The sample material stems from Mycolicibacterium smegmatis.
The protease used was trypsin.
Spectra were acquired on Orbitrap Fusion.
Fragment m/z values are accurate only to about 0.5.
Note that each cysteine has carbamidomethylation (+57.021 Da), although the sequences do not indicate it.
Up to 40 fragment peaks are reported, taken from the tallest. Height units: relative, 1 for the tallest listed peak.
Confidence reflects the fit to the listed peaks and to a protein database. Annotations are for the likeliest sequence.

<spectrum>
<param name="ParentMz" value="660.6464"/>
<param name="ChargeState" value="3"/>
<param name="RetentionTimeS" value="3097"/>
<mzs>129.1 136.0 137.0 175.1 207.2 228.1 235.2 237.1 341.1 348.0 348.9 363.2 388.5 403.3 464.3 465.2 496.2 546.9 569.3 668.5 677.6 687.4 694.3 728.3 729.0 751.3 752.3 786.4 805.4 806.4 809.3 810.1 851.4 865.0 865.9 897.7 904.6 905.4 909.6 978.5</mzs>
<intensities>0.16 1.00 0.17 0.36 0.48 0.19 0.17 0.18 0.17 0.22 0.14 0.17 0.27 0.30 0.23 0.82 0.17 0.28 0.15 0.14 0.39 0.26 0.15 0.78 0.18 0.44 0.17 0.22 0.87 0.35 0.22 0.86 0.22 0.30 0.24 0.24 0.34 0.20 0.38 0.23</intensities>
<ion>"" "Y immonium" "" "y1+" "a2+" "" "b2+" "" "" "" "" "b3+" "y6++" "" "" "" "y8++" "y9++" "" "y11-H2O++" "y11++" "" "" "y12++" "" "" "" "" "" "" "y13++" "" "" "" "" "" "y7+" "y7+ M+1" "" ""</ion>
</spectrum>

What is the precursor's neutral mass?
In daltons, 1978.917, from (m/z − 1.00728) × 3.

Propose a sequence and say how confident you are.
1. YAQYTNFTSEPEAFRR	0.99

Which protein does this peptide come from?
Luciferase-like protein (MSMEI_5564, I7GFN4), residues 198 to 213.

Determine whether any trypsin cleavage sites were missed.
Cleavage was missed after R15, for a total of 1.